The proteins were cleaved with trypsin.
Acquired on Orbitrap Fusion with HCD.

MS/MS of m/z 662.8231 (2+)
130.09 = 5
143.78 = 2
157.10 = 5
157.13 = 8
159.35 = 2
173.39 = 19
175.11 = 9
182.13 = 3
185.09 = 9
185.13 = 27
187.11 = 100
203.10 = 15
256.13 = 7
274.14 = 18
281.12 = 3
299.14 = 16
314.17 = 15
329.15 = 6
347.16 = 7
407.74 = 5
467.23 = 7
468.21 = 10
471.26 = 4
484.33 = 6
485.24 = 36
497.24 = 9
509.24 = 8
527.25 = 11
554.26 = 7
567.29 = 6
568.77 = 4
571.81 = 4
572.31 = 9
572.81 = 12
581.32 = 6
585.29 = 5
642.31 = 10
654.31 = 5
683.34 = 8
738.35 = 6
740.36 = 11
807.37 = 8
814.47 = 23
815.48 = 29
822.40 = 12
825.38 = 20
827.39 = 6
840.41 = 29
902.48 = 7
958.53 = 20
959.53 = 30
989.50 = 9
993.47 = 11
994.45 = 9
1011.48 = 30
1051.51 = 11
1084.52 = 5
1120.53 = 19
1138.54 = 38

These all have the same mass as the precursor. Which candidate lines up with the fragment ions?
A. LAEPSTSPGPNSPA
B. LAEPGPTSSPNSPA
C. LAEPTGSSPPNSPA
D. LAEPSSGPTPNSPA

D (LAEPSSGPTPNSPA). Per candidate, the matched b and y ions number 10 for A, 9 for B, 9 for C and 14 for D.

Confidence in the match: 0.99
Ion assignments: internal PS-CO (157.10), a2+ (157.13), internal PS (185.09), b2+ (185.13), y2+ (187.11), y3-H2O+ (256.13), y3+ (274.14), internal PNS-H2O (281.12), internal PNS (299.14), b3+ (314.17), internal PSSG (329.15), y5-H2O+ (467.23), y5-NH3+ (468.21), y5+ (485.24), internal PTPNS (497.24), internal PSSGPT (527.25), b6-H2O+ (567.29), b6+ (585.29), b7+ (642.31), p-NH3++ (654.31), y7+ (683.34), y8+ (740.36), b9-H2O+ (822.40), y9+ (827.39), b9+ (840.41), y11-H2O+ (993.47), y11-NH3+ (994.45), y11+ (1011.48), b11+ (1051.51), b12-H2O+ (1120.53), b12+ (1138.54)